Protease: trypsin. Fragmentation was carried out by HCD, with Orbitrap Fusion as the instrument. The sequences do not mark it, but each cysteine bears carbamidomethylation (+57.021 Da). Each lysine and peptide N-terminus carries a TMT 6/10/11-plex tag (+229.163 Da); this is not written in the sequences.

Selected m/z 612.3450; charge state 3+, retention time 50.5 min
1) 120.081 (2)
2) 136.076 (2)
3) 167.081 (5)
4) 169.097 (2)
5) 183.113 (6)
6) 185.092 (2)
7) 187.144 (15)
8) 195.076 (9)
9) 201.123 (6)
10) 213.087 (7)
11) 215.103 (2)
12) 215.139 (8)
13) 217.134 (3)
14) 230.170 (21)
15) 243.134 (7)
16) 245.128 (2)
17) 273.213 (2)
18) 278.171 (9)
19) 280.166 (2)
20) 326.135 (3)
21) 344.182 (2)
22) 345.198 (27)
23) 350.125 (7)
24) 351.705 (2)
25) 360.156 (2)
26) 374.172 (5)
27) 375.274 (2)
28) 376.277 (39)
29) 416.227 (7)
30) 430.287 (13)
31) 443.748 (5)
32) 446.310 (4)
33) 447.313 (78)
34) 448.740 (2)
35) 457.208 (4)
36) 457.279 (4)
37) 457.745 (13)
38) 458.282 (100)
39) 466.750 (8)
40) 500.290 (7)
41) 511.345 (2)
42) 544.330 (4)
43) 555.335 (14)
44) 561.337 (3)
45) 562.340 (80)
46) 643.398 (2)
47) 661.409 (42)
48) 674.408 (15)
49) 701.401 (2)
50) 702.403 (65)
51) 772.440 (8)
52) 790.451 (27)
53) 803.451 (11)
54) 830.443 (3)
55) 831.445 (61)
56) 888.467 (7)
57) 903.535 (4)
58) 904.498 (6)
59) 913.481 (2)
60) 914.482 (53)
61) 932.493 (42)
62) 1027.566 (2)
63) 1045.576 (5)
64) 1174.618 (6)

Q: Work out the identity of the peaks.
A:
| m/z | ion |
|---|---|
| 376.28 | y1 +K |
| 447.31 | y2 +A |
| 562.34 | y3 +D |
| 661.41 | y4 +V |
| 790.45 | y5 +E |
| 903.54 | y6 +L |
| 345.20 | b1 +D |
| 458.28 | b2 +L |
| 555.34 | b3 +P |
| 702.40 | b4 +F |
| 831.45 | b5 +E |
| 932.49 | b6 +T |
| 1045.58 | b7 +L |
| 1174.62 | b8 +E |
| 544.33 | y3-H2O |
| 643.40 | y4-H2O |
| 772.44 | y5-H2O |
| 914.48 | b6-H2O |
| 1027.57 | b7-H2O |
| 430.29 | a2 |
| 674.41 | a4 |
| 803.45 | a5 |
| 904.50 | a6 |
| 187.14 | int(TL-CO) |
| 215.10 | int(VD) |
| 215.14 | int(TL) |
| 217.13 | int(PF-CO) |
| 243.13 | int(LE) |
| 245.13 | int(PF) |
| 344.18 | int(ETL) |
| 374.17 | int(PFE) |
| 120.08 | F immonium |
| 230.17 | cleaved tag |

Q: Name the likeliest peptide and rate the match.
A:
#1 DLPFETLEVDAK (99%)

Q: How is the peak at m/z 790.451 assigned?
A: That's y5 at m/z 790.451, in other words the last 5 residues (EVDAK), charge 1+.

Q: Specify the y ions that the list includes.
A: y1, y2, y3, y4, y5 and y6.

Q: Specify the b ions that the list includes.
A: b1, b2, b3, b4, b5, b6, b7 and b8.

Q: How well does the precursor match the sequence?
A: Since the calculated m/z is 612.3449, the error works out to +0.1 ppm.